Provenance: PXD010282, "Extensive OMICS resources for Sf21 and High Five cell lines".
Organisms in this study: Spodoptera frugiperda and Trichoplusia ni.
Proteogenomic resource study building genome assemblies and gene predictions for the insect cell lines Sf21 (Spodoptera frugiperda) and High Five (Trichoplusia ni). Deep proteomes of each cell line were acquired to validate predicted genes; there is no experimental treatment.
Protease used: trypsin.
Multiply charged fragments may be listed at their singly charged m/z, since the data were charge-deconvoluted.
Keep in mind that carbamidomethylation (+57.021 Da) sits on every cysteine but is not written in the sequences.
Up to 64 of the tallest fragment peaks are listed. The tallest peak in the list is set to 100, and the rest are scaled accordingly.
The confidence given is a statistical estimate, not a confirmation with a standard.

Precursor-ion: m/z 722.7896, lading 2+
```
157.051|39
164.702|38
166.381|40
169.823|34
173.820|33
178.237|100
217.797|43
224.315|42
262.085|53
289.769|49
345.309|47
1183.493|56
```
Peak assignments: y10 (1183.493); b2 (262.085)
Top candidate: NM[Oxidation]PAADM[Oxidation]EQYDK
P(correct): 60%
Runners-up: nothing close